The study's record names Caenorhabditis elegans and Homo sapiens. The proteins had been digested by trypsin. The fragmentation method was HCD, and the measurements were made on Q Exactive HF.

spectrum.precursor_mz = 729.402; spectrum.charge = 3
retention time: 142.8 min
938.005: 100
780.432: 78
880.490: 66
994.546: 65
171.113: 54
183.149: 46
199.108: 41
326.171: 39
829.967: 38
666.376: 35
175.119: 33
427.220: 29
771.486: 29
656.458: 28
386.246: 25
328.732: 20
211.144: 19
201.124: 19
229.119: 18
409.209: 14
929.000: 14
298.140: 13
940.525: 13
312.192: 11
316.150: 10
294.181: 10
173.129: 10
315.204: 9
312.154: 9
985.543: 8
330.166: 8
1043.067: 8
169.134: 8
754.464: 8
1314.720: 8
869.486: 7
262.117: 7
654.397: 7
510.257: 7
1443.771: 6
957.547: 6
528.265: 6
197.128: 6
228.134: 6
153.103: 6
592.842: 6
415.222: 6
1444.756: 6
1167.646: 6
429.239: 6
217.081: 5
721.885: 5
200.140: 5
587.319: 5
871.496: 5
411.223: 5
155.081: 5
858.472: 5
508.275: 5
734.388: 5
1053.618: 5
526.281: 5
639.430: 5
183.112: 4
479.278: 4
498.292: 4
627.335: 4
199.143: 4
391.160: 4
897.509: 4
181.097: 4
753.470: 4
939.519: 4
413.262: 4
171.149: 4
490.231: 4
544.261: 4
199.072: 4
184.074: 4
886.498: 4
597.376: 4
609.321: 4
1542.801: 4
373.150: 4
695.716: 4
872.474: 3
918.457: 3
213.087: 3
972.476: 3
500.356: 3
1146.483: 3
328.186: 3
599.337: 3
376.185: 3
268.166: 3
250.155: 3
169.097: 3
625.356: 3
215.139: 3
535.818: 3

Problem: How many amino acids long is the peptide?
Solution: Length: 19 residues.

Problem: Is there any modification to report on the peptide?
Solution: No, nothing to report.

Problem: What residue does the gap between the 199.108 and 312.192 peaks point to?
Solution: The distance between the peaks is 113.084, which fits the residue mass of leucine or isoleucine (L/I), 113.084.

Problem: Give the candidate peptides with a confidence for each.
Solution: TPLDTVVEFNIADDLLVRR
Conf.: confident

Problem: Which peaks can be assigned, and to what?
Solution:
938.005,y16^2
780.432,y13^2
880.490,y15^2
994.546,y17^2
171.113,a2
183.149,int. PL-CO
199.108,b2
326.171,int. PLD
829.967,y14^2
666.376,y11^2
175.119,y1
427.220,b4
771.486,y6
656.458,y5
386.246,y6^2
328.732,y5^2
211.144,int. PL
201.124,int. TV
229.119,int. LD
409.209,b4-H2O
929.000,y16-H2O^2
298.140,int. DTV-H2O
940.525,y8-NH3
312.192,b3
316.150,int. DTV
294.181,b3-H2O
173.129,int. TV-CO
312.154,int. LDT-H2O
985.543,y17-H2O^2
330.166,int. LDT
1043.067,y18^2
754.464,y6-NH3
1314.720,y11-NH3
869.486,y7-NH3
262.117,int. FN
510.257,b5-H2O
1443.771,y12-NH3
957.547,y8
528.265,b5
228.134,int. NI
592.842,y10^2
415.222,int. DTVV
1167.646,y10-NH3
217.081,int. DT
200.140,int. NI-CO
639.430,y5-NH3
183.112,int. TV-H2O
479.278,y8^2
627.335,b6
199.143,int. VV
391.160,int. EFN
181.097,b2-H2O
753.470,y6-H2O
413.262,y3-NH3
171.149,int. VV-CO
490.231,int. VEFN
199.072,int. DT-H2O
609.321,b6-H2O
373.150,int. EFN-H2O
695.716,y18^3
328.186,int. VVE
599.337,a6
376.185,int. VEF
625.356,int. PLDTVV
535.818,y9^2